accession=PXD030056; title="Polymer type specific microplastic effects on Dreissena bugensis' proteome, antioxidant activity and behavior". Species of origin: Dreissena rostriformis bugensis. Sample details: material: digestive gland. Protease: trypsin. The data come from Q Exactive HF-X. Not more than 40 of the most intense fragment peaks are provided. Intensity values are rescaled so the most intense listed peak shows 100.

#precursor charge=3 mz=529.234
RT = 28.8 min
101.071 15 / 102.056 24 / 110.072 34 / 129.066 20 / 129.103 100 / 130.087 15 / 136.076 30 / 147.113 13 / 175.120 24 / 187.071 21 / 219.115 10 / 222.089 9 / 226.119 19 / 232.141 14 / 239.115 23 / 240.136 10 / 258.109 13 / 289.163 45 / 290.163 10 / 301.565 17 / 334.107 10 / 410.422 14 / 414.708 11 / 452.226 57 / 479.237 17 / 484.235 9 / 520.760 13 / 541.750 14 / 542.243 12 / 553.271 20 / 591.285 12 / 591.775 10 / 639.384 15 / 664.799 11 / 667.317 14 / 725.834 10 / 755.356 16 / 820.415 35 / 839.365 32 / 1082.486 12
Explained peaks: 175.120 -> y1 +R, 232.141 -> y2 +G, 289.163 -> y3 +G, 452.226 -> y4 +Y, 553.271 -> y5 +T, 667.317 -> y6 +N, 839.365 -> y8 +GD, 484.235 -> y9^2+ +K, 1082.486 -> y10 +D, 541.750 -> y10^2+, 591.285 -> y11^2+ +V, 664.799 -> y12^2+ +M(+15.99), 129.066 -> b2 +AG, 258.109 -> b3 +E, 101.071 -> a2, 187.071 -> int GE, 334.107 -> int GEM(+15.99), 102.056 -> imm E, 136.076 -> imm Y
Top hit: AGEM(+15.99)VDKGDNTYGGR
Certainty: 99%
Close rivals: -
Chemical formula: C63H100N20O26S | Monoisotopic mass: 1584.6838 Da | Share of listed intensity explained: 49% | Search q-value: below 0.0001 | Protein match: Sterol carrier protein 2 (DPMN_105058, A0A9D4HAW7) | Protein positions: 317-331 | Observed mass: 1584.680 Da | Order not fixed by the main ion series: A1-G2, G8-D9